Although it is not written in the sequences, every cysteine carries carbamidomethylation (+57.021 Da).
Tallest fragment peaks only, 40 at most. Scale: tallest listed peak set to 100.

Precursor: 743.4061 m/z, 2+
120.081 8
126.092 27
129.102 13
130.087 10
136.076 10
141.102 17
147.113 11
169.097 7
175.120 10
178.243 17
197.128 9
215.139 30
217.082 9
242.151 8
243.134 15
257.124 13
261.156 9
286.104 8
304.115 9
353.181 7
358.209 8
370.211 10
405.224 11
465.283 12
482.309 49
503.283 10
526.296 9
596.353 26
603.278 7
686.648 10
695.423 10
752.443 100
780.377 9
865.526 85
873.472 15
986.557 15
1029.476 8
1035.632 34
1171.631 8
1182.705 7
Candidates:
- TDSFK(ac)LGVNPPIR, 90%
Modified residues: acetylation on K5
Chemical formula: C67H108N18O20
Intensity explained: 58%
Backbone bonds with an ion: 9 of 12
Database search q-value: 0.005
Assigned peaks:
mz,ion
175.120,y1+
482.309,y4+
596.353,y5+
695.423,y6+
752.443,y7+
865.526,y8+
1035.632,y9+
1182.705,y10+
217.082,b2+
304.115,b3+
465.283,y4-NH3+
286.104,b3-H2O+
603.278,b5-H2O+
120.081,immonium F
126.092,immonium K(ac)-NH3

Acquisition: The origin of the sample is Moorella thermoacetica ATCC 39073. Conditions of this sample: strain: ATCC 39073. Proteins were proteolysed with trypsin. Acquired on Orbitrap Fusion Lumos with HCD.